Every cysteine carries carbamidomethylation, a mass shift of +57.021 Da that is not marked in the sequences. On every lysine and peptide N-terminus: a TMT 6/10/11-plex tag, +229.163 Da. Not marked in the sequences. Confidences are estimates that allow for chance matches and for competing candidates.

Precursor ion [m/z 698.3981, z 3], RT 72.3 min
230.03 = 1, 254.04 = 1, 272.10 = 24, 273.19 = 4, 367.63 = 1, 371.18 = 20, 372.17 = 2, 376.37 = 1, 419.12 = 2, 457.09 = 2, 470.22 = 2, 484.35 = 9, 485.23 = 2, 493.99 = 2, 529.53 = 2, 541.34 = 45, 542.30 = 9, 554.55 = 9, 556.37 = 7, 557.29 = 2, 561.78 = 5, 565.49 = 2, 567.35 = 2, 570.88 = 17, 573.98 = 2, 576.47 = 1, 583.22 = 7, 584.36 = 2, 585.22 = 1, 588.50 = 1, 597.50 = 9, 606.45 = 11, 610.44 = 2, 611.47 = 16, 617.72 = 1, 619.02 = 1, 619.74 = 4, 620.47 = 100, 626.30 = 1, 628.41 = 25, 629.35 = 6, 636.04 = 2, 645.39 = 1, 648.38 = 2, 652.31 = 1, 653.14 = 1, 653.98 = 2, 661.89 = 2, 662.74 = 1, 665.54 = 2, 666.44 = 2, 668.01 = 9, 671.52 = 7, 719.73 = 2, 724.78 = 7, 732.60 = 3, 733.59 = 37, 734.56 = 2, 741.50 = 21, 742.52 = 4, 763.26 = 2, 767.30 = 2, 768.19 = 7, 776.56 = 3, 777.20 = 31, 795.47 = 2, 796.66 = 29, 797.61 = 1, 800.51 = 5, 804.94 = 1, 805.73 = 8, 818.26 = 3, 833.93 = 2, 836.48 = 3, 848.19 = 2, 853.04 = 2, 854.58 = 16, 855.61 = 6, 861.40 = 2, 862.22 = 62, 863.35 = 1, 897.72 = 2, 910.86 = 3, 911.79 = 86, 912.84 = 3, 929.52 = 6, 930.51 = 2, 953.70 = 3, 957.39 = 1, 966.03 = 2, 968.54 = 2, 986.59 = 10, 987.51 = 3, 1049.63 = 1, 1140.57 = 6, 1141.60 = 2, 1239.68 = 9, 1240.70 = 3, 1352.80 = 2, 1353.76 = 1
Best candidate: NLVDEEGPGVLLSGLVPR
Match confidence: very high
Next best: none found
Modifications: only the fixed ones
Formula: C90[13C]4H158N23[15N]O29
Precursor error: -0.3 ppm
Backbone bonds with an ion: 13 of 17
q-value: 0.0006
Source protein: ADP,ATP carrier protein (PECAL_5P21690, A0A8J2SW78)
Location: 269-286
Precursor neutral mass: 2092.172 Da
Order not shown by the fragments: N1-V3, P8-G9, P17-R18
Interpreted peaks:
mz,ion
620.47,b10++
911.79,b16++
862.22,b15++
541.34,y5+
733.59,b12++
777.20,b13++
796.66,b14-H2O++
628.41,y6+
272.10,y2+
741.50,y7+
371.18,y3+
570.88,b9++
854.58,y8+
611.47,b10-H2O++ or y6-NH3+
986.59,b7+
542.30,y5+ 13C
484.35,y4+
1239.68,b10+
554.55,y11++
668.01,b11-H2O++
671.52,b4+
556.37,b3+
929.52,b6+
629.35,y6+ 13C
1140.57,b9+
855.61,y8+ 13C
561.78,b9-H2O++
800.51,b5+
742.52,y7+ 13C
1240.70,b10+ 13C
836.48,y8-H2O+
987.51,b7+ 13C
953.70,y9+
610.44,y6-H2O+
1352.80,b11+
968.54,b7-H2O+
853.04,b15-H2O++
1141.60,b9+ 13C
930.51,b6+ 13C
573.98,y12-H2O++
372.17,y3+ 13C
485.23,y4+ 13C
557.29,b3+ 13C
1353.76,b11+ 13C

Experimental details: Taxonomy: Pelagomonas calceolata. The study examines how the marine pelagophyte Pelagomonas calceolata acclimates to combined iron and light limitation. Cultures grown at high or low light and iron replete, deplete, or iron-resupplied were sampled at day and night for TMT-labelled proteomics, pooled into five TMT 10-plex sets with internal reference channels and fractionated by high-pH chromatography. Conditions of this sample: strain: CCMP1756; material: cells; medium: Aquil synthetic seawater; mixed conditions: iron replete, deplete and resupply at high and low light, day and night, plus pooled reference; fraction: 4. The proteins had been digested by trypsin. Measured on LTQ Orbitrap Velos (CID). Fragment tolerance: 0.5 m/z.